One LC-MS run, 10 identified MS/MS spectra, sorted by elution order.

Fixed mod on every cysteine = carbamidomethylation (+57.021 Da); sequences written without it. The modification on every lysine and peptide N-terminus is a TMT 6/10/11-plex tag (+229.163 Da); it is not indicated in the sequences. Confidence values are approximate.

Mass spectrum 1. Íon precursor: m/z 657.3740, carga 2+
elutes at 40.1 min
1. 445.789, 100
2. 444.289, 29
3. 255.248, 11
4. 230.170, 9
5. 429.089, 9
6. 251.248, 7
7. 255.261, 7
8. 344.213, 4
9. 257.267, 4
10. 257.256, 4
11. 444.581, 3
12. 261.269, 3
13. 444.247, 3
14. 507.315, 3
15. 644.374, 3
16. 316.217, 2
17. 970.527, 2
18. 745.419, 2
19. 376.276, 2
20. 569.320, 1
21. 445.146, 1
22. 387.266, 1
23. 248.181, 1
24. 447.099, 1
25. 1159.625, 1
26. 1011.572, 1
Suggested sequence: NPQTHMK
How sure: good, 90%
Close rivals: n/a
Precursor mass error: +0.5 ppm
Share of listed intensity explained: 13%
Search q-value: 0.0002
Observed mass: 1312.733 Da
Assignments:
- 376.276: y(1) +K
- 507.315: y(2) +M
- 644.374: y(3) +H
- 745.419: y(4) +T
- 970.527: y(6) +PQ
- 344.213: b(1) +N
- 569.320: b(3) +PQ
- 316.217: a(1)
- 230.170: intact tag

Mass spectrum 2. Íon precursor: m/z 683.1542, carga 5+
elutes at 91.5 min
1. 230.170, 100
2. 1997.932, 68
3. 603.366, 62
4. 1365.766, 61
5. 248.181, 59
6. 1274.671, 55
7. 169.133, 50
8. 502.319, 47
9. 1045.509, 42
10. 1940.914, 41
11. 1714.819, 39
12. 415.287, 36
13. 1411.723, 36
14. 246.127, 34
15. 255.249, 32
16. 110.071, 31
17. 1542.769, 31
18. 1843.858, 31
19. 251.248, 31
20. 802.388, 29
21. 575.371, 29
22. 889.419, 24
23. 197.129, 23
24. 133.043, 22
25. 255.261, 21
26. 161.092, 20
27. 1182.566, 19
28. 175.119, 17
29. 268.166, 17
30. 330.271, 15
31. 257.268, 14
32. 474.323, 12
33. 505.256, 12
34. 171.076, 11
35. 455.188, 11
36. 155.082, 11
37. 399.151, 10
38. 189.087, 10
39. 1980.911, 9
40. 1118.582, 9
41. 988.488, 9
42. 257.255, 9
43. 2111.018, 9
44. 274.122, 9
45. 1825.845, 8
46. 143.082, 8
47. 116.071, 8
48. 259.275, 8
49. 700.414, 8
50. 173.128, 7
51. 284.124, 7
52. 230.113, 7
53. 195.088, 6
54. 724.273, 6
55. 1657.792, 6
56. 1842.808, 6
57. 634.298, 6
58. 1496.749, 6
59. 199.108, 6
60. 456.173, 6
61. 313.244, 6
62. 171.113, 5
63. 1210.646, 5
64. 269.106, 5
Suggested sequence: TSGKPVAASLCIGPEGDMHGVSPAECAVR
How sure: good, 90%
Close rivals: n/a
Precursor mass error: +5.7 ppm
Share of listed intensity explained: 22%
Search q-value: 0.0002
Observed mass: 3410.735 Da
Assignments:
- 175.119: y(1) +R
- 505.256: y(4) +CAV
- 634.298: y(5) +E
- 802.388: y(7) +PA
- 889.419: y(8) +S
- 988.488: y(9) +V
- 1045.509: y(10) +G
- 1182.566: y(11) +H
- 110.071: immonium H
- 133.043: immonium C(cam)
- 230.170: intact tag

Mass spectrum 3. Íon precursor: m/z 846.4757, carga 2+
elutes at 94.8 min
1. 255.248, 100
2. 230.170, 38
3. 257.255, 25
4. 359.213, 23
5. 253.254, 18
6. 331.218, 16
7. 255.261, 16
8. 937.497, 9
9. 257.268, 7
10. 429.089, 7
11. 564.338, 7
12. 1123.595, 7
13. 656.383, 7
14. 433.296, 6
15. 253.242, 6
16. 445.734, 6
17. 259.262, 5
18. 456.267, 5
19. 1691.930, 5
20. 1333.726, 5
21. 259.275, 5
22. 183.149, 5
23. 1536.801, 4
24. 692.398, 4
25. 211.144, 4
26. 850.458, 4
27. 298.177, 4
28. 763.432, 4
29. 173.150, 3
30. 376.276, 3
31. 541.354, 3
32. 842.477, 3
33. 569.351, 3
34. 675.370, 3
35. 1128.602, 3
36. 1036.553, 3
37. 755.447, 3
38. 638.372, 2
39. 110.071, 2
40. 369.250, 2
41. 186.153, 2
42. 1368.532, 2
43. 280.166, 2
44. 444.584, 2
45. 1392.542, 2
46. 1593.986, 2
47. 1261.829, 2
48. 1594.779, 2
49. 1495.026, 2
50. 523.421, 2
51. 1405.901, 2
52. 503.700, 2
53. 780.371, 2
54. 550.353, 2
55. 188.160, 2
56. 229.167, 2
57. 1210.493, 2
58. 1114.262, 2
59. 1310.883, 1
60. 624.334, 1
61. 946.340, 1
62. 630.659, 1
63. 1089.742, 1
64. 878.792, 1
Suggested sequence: EPISVSSAQMGK
How sure: firm, 99%
Close rivals: n/a
Precursor mass error: +2.3 ppm
Share of listed intensity explained: 40%
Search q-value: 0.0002
Observed mass: 1690.937 Da
Assignments:
- 376.276: y(1) +K
- 433.296: y(2) +G
- 564.338: y(3) +M
- 692.398: y(4) +Q
- 763.432: y(5) +A
- 850.458: y(6) +S
- 937.497: y(7) +S
- 1036.553: y(8) +V
- 1123.595: y(9) +S
- 1333.726: y(11) +PI
- 359.213: b(1) +E
- 456.267: b(2) +P
- 569.351: b(3) +I
- 656.383: b(4) +S
- 755.447: b(5) +V
- 842.477: b(6) +S
- 1128.602: b(9) +SAQ
- 675.370: y(4)-NH3
- 638.372: b(4)-H2O
- 331.218: a(1)
- 541.354: a(3)
- 1691.930: parent
- 280.166: int. PIS-H2O
- 298.177: int. PIS
- 230.170: intact tag

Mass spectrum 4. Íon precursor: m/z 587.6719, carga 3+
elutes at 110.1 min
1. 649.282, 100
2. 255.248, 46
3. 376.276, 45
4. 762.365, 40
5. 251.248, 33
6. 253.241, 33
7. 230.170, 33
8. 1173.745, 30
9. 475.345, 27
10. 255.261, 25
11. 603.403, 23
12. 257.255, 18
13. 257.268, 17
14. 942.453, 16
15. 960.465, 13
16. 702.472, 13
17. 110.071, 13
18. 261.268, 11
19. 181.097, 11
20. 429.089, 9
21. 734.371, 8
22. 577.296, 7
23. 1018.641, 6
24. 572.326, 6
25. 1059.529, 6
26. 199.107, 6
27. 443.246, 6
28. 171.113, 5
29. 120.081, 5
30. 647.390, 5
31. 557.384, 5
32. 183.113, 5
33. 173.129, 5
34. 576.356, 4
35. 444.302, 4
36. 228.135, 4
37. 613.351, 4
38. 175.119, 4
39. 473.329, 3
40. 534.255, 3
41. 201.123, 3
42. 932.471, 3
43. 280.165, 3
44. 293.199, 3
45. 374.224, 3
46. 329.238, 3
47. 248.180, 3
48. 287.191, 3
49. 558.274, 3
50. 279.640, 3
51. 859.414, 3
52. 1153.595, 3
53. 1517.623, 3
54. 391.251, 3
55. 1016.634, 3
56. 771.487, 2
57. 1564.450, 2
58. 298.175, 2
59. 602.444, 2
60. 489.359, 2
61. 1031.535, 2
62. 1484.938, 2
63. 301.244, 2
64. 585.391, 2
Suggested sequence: GSCDLPTVVQVK
How sure: firm, 99%
Close rivals: n/a
Precursor mass error: +1.7 ppm
Share of listed intensity explained: 54%
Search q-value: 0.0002
Observed mass: 1759.994 Da
Assignments:
- 376.276: y(1) +K
- 475.345: y(2) +V
- 603.403: y(3) +Q
- 702.472: y(4) +V
- 287.191: b(1) +G
- 374.224: b(2) +S
- 534.255: b(3) +C
- 649.282: b(4) +D
- 762.365: b(5) +L
- 859.414: b(6) +P
- 960.465: b(7) +T
- 1059.529: b(8) +V
- 585.391: y(3)-H2O
- 942.453: b(7)-H2O
- 734.371: a(5)
- 932.471: a(7)
- 1031.535: a(8)
- 171.113: int. PT-CO
- 173.129: int. TV-CO
- 181.097: int. PT-H2O
- 183.113: int. TV-H2O
- 199.107: int. PT
- 201.123: int. TV
- 228.135: int. VQ
- 280.165: int. PTV-H2O
- 298.175: int. PTV
- 230.170: intact tag

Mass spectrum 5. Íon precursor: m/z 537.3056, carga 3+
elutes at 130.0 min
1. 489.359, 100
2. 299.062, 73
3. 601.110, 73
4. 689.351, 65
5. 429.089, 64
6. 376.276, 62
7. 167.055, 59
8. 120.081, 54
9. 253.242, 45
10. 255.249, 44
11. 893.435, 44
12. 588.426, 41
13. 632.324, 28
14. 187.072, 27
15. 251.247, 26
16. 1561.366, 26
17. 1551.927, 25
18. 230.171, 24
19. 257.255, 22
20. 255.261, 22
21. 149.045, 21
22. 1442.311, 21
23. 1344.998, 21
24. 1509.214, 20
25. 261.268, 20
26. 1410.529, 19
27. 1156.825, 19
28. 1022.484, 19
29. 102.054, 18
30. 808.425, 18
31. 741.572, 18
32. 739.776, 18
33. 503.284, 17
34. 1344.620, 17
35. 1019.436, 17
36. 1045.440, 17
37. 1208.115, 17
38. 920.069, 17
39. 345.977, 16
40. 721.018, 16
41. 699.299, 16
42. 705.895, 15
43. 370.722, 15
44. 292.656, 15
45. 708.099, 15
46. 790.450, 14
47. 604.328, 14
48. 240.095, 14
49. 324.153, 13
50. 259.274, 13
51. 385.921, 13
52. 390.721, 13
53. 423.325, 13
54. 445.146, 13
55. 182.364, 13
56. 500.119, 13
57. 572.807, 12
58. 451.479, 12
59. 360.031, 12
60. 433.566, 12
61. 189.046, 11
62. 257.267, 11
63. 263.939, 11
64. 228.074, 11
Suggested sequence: LCEGFGEVLK
How sure: firm, 99%
Close rivals: n/a
Precursor mass error: -0.1 ppm
Share of listed intensity explained: 30%
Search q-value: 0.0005
Observed mass: 1608.895 Da
Assignments:
- 376.276: y(1) +K
- 489.359: y(2) +L
- 588.426: y(3) +V
- 503.284: b(2) +LC
- 632.324: b(3) +E
- 689.351: b(4) +G
- 893.435: b(6) +FG
- 1022.484: b(7) +E
- 604.328: a(3)
- 102.054: immonium E
- 120.081: immonium F
- 230.171: intact tag

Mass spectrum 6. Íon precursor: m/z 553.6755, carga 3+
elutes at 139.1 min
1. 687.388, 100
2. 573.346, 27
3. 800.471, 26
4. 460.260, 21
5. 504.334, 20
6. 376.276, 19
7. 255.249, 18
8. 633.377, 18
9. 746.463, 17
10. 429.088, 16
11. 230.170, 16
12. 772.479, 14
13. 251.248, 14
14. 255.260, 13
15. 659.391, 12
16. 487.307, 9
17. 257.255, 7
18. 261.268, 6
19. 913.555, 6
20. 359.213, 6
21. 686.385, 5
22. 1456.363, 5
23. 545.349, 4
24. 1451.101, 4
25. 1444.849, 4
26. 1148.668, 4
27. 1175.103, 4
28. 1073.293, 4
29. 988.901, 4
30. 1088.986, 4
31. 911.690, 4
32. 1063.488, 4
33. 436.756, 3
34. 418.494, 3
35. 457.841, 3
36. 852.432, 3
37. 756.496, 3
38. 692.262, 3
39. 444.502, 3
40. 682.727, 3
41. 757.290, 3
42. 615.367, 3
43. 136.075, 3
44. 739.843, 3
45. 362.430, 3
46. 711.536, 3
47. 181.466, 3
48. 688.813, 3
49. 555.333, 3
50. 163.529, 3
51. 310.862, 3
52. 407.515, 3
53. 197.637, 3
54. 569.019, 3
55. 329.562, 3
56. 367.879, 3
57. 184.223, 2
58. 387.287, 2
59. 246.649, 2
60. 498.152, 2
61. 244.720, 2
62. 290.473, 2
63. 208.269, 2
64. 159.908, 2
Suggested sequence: ETLNILLEQK
How sure: firm, 99%
Close rivals: n/a
Precursor mass error: +1.6 ppm
Share of listed intensity explained: 61%
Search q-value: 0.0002
Observed mass: 1658.005 Da
Assignments:
- 376.276: y(1) +K
- 504.334: y(2) +Q
- 633.377: y(3) +E
- 746.463: y(4) +L
- 359.213: b(1) +E
- 460.260: b(2) +T
- 573.346: b(3) +L
- 687.388: b(4) +N
- 800.471: b(5) +I
- 913.555: b(6) +L
- 487.307: y(2)-NH3
- 615.367: y(3)-H2O
- 555.333: b(3)-H2O
- 545.349: a(3)
- 659.391: a(4)
- 772.479: a(5)
- 230.170: intact tag

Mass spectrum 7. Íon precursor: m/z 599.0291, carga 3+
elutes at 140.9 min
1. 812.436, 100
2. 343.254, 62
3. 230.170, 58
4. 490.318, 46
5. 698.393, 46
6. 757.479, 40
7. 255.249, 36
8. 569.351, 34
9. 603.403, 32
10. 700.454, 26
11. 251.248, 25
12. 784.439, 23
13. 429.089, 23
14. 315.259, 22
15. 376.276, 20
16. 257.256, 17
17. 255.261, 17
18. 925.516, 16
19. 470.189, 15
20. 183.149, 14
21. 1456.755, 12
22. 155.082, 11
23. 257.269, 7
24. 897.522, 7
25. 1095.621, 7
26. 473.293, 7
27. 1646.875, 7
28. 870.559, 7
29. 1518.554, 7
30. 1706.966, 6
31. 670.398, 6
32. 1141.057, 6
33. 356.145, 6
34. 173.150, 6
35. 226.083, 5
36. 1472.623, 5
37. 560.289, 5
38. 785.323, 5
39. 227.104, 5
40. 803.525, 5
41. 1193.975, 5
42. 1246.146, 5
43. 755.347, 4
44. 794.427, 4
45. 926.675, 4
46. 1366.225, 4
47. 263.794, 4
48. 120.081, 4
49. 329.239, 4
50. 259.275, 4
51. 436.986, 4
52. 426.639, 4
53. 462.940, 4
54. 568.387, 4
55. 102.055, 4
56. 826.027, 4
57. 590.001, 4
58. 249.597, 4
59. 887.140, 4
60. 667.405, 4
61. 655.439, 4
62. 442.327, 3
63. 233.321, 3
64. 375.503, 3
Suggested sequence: IPEENILGPLNK
How sure: firm, 99%
Close rivals: n/a
Precursor mass error: -0.1 ppm
Share of listed intensity explained: 67%
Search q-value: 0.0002
Observed mass: 1794.065 Da
Assignments:
- 376.276: y(1) +K
- 490.318: y(2) +N
- 603.403: y(3) +L
- 700.454: y(4) +P
- 757.479: y(5) +G
- 870.559: y(6) +L
- 343.254: b(1) +I
- 569.351: b(3) +PE
- 698.393: b(4) +E
- 812.436: b(5) +N
- 925.516: b(6) +I
- 1095.621: b(8) +LG
- 473.293: y(2)-NH3
- 794.427: b(5)-H2O
- 315.259: a(1)
- 670.398: a(4)
- 784.439: a(5)
- 897.522: a(6)
- 155.082: int. GP
- 227.104: int. PE
- 356.145: int. PEE
- 470.189: int. PEEN
- 102.055: immonium E
- 230.170: intact tag

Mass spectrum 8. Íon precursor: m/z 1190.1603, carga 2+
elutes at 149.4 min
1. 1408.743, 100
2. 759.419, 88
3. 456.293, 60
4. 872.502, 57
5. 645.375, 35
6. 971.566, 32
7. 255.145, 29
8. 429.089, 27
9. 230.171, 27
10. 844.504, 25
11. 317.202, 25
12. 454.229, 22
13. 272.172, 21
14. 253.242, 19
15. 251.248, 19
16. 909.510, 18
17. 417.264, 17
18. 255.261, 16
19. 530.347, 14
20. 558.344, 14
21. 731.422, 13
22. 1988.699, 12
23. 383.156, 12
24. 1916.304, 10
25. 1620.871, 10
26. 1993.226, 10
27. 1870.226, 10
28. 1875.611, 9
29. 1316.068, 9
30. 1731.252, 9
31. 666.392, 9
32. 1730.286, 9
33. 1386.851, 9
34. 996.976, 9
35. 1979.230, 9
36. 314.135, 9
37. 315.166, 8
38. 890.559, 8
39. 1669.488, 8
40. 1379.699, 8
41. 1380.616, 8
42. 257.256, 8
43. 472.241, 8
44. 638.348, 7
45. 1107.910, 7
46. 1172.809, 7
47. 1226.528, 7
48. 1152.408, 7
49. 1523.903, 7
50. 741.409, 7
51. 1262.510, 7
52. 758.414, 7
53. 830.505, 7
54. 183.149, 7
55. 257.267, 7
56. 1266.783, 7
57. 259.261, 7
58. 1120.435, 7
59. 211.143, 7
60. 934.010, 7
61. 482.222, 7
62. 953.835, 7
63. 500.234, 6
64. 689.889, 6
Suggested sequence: SQLSNLVPESSVPIAGDLAPR
How sure: good, 90%
Close rivals: n/a
Precursor mass error: +2.2 ppm
Share of listed intensity explained: 63%
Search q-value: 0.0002
Observed mass: 2378.306 Da
Assignments:
- 272.172: y(2) +PR
- 456.293: y(4) +LA
- 909.510: y(9)
- 1408.743: y(14)
- 317.202: b(1) +S
- 558.344: b(3) +QL
- 645.375: b(4) +S
- 759.419: b(5) +N
- 872.502: b(6) +L
- 971.566: b(7) +V
- 255.145: y(2)-NH3
- 741.409: b(5)-H2O
- 417.264: a(2)
- 530.347: a(3)
- 731.422: a(5)
- 844.504: a(6)
- 183.149: int. PI-CO
- 211.143: int. PI
- 314.135: int. PES
- 315.166: int. LSN
- 454.229: int. PIAGD
- 500.234: int. PESSV
- 230.171: intact tag

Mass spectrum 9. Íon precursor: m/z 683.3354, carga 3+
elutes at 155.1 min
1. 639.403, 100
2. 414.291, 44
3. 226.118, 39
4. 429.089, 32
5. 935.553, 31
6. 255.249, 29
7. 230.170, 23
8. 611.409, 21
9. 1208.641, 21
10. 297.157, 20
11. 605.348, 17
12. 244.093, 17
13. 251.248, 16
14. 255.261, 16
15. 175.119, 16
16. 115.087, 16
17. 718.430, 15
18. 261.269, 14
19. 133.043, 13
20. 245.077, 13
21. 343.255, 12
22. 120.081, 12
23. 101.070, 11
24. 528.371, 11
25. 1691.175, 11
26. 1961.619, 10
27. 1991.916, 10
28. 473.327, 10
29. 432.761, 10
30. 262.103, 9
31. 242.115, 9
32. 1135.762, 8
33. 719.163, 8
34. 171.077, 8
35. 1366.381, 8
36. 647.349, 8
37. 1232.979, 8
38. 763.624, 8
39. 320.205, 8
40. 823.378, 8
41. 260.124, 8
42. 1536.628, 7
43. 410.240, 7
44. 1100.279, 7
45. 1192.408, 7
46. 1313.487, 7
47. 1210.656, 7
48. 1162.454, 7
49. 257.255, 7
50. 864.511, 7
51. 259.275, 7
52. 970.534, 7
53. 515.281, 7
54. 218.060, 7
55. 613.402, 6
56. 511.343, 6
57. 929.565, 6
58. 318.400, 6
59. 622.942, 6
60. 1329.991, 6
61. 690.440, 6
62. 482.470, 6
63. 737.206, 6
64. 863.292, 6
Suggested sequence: IAPQPQAITSAMMGCQD
How sure: good, 90%
Close rivals: n/a
Precursor mass error: +5.1 ppm
Share of listed intensity explained: 41%
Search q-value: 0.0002
Observed mass: 2046.984 Da
Assignments:
- 262.103: y(2) +QD
- 343.255: b(1) +I
- 414.291: b(2) +A
- 511.343: b(3) +P
- 639.403: b(4) +Q
- 864.511: b(6) +PQ
- 935.553: b(7) +A
- 244.093: y(2)-H2O
- 245.077: y(2)-NH3
- 611.409: a(4)
- 242.115: int. TSA-H2O
- 260.124: int. TSA
- 297.157: int. APQ
- 410.240: int. PQAI
- 101.070: immonium Q
- 133.043: immonium C(cam)
- 230.170: intact tag

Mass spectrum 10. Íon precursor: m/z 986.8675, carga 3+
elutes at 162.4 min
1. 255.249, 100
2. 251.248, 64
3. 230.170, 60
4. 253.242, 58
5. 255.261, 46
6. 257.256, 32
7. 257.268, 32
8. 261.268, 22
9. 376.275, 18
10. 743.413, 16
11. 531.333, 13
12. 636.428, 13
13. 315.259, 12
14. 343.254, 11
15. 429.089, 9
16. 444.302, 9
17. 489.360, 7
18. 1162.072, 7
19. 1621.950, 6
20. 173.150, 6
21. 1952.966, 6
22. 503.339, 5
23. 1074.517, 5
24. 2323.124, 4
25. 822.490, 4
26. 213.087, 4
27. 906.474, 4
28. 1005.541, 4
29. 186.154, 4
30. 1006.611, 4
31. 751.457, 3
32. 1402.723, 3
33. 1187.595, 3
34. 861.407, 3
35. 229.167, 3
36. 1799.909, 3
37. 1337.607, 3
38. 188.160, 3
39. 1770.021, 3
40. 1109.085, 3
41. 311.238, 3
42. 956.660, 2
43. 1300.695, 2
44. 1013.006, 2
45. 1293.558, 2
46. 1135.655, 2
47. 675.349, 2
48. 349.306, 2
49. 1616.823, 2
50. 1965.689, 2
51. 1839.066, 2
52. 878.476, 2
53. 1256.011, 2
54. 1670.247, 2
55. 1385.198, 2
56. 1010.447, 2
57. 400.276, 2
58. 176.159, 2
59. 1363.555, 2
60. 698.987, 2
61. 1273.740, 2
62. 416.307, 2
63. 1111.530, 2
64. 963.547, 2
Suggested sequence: LTSPDYVGCDKEEALADFLK
How sure: firm, 99%
Close rivals: n/a
Precursor mass error: +4.8 ppm
Share of listed intensity explained: 32%
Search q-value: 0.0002
Observed mass: 2957.581 Da
Assignments:
- 376.275: y(1) +K
- 489.360: y(2) +L
- 636.428: y(3) +F
- 751.457: y(4) +D
- 822.490: y(5) +A
- 1006.611: y(7) +AL
- 1135.655: y(8) +E
- 1621.950: y(10) +KE
- 343.254: b(1) +L
- 444.302: b(2) +T
- 531.333: b(3) +S
- 743.413: b(5) +PD
- 906.474: b(6) +Y
- 1005.541: b(7) +V
- 1952.966: b(13)
- 1162.072: b(17)++
- 315.259: a(1)
- 416.307: a(2)
- 503.339: a(3)
- 878.476: a(6)
- 230.170: intact tag

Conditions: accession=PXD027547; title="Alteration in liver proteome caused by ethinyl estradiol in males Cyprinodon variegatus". Source organism: Cyprinodon variegatus. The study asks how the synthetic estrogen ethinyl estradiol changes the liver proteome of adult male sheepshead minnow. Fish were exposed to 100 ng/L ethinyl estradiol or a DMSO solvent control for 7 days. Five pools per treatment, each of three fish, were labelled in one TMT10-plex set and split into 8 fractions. Recorded for this sample: run type: fraction series; material: liver; sex: male; TMT mix: 5 ethinyl estradiol 100 ng/L pools and 5 solvent control (DMSO) pools; time: 7 days exposure. Digestion was done with trypsin. Data were collected on LTQ Orbitrap Elite.